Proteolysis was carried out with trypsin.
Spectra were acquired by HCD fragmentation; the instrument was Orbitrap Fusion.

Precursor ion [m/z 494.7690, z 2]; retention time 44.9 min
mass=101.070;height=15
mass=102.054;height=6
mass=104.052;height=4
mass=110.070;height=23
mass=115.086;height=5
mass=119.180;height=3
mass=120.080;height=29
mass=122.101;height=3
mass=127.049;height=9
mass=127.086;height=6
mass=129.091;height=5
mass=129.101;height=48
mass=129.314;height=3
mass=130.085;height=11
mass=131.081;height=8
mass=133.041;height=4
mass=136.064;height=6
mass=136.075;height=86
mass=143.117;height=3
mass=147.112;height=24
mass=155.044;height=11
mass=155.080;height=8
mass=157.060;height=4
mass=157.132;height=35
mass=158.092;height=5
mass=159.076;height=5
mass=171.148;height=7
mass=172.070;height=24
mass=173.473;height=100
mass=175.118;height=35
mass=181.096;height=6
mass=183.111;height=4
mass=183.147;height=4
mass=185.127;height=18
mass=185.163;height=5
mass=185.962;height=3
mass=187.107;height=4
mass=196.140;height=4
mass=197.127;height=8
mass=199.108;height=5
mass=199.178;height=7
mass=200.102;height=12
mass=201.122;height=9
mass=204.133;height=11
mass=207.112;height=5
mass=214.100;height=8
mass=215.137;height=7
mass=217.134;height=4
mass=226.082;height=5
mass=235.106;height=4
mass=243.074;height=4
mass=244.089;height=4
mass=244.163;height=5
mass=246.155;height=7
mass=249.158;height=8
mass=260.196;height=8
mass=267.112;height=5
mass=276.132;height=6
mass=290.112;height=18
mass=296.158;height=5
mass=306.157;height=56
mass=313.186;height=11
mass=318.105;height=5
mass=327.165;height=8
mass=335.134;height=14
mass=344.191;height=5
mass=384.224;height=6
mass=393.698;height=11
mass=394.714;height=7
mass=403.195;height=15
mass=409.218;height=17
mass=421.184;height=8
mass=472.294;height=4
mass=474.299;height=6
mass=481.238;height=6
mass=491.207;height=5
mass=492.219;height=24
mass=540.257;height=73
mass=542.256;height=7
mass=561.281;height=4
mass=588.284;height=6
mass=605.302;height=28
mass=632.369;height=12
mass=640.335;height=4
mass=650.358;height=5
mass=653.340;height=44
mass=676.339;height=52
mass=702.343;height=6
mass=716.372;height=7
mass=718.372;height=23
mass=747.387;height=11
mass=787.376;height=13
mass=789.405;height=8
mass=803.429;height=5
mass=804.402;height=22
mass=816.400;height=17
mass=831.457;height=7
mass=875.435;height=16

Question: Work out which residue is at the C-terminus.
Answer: Arginine [R].

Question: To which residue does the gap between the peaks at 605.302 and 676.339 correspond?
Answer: The gap comes to 71.037. The residue that fits is alanine (A), residue mass 71.037.

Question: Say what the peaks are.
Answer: 175.118 y(1) +R; 306.157 y(2) +M; 421.184 y(3) +D; 492.219 y(4) +A; 605.302 y(5) +L; 676.339 y(6) +A; 804.402 y(7) +Q; 875.435 y(8) +A; 185.127 b(2) +LA; 313.186 b(3) +Q; 384.224 b(4) +A; 158.092 y(1)-NH3; 588.284 y(5)-NH3; 787.376 y(7)-NH3; 393.698 y(7)-H2O++; 296.158 b(3)-NH3; 157.132 a(2); 101.070 imm. Q; 104.052 imm. M

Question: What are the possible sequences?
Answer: LAQALADMR 90%

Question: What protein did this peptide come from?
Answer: Lamin-B1 (H4Q32_024147, A0ABQ8KZ33), residues 298 to 306 (shared; other genes: 1).

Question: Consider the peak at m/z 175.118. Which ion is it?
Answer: The peak at m/z 175.118 is assigned to y(1), which represents the last residue (R), charge 1+.

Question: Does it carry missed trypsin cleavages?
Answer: Missed sites: 0.